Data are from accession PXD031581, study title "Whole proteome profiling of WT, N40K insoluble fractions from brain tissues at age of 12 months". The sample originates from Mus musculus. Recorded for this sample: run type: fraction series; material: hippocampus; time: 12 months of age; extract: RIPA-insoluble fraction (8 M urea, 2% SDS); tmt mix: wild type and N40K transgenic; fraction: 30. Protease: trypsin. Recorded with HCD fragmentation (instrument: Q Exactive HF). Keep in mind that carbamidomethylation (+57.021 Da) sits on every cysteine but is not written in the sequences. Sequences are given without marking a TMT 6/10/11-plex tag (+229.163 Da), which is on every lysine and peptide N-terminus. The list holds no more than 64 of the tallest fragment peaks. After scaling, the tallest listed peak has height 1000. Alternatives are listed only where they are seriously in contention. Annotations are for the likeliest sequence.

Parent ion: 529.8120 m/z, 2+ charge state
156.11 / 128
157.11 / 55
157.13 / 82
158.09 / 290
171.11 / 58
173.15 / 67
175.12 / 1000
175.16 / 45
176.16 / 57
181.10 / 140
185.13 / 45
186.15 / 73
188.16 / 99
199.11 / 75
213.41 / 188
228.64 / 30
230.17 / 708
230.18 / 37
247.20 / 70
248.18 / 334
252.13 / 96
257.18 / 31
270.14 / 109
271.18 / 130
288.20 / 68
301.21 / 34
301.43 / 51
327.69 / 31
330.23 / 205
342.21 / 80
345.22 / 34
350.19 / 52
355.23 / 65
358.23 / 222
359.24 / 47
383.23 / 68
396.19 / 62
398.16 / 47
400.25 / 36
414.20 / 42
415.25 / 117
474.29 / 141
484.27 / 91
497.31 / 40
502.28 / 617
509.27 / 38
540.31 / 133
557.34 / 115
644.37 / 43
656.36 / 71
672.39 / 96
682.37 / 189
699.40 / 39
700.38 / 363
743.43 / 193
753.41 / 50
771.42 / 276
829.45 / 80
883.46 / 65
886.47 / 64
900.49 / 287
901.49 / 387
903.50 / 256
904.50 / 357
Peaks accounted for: [(175.12, "y1 +R"), (288.20, "y2 +L"), (359.24, "y3 +A"), (557.34, "y5 +PT"), (644.37, "y6 +S"), (358.23, "b1 +Q"), (415.25, "b2 +G"), (502.28, "b3 +S"), (700.38, "b5 +PT"), (771.42, "b6 +A"), (157.11, "y1-H2O"), (158.09, "y1-NH3"), (271.18, "y2-NH3"), (342.21, "y3-NH3"), (540.31, "y5-NH3"), (484.27, "b3-H2O"), (682.37, "b5-H2O"), (753.41, "b6-H2O"), (330.23, "a1"), (474.29, "a3"), (672.39, "a5"), (743.43, "a6"), (157.13, "int(AL-CO)"), (171.11, "int(PT-CO)"), (181.10, "int(PT-H2O)"), (185.13, "int(AL)"), (199.11, "int(PT)"), (252.13, "int(PTA-H2O)"), (270.14, "int(PTA)"), (383.23, "int(PTAL)"), (230.17, "cleaved tag")]
Matches:
1) QGSPTALR (confidence 99%)
Formula: C42[13C]4H80N13[15N]O14 | Error: +1.1 ppm | Intensity explained: 64% | Backbone bonds with an ion: 6 of 7 | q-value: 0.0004 | Protein match: TBC1 domain family, member 19 (Tbc1d19, Q8VDV7) | Organism: Mus musculus | Order not fixed by the main ion series: P4-T5